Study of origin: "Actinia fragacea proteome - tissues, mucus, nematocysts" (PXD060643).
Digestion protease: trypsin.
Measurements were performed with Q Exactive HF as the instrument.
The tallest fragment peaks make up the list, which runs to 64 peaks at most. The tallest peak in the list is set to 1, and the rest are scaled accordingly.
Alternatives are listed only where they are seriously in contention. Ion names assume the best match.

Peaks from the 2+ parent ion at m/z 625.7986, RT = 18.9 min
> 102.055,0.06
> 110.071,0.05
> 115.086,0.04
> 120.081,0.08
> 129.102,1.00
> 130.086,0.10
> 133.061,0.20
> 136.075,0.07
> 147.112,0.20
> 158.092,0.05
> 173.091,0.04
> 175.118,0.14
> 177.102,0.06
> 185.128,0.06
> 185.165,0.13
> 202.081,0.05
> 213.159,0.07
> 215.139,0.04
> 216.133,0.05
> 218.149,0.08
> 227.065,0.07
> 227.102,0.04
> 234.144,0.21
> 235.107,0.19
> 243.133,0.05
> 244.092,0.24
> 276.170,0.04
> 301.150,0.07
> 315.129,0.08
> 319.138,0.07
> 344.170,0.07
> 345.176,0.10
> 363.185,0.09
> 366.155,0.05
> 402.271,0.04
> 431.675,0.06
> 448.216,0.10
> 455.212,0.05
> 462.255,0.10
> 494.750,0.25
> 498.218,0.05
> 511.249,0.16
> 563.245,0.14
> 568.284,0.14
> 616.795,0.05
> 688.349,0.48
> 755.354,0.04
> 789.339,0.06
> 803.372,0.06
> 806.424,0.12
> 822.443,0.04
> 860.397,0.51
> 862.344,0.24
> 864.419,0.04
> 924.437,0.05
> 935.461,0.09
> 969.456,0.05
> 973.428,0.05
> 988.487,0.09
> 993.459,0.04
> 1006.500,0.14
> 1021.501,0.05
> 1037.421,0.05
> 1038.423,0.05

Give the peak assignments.
129.102 is y1-H2O, 860.397 is y8, 688.349 is y6, 494.750 is y9^2+, 234.144 is y2, 147.112 is y1, 235.107 is a2, 563.245 is b5, 568.284 is y10^2+, 462.255 is y4, 130.086 is y1-NH3, 448.216 is b4, 345.176 is y3-H2O, 363.185 is y3, 988.487 is y9, 120.081 is F immonium, 301.150 is int KGD, 102.055 is E immonium, 803.372 is y7, 789.339 is b7, 455.212 is int PEVE, 216.133 is y2-H2O, 616.795 is precursor-H2O^2+, 276.170 is int FK, 227.102 is int PE

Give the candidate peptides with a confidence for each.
{"DFKGDPEVESK": "99%"}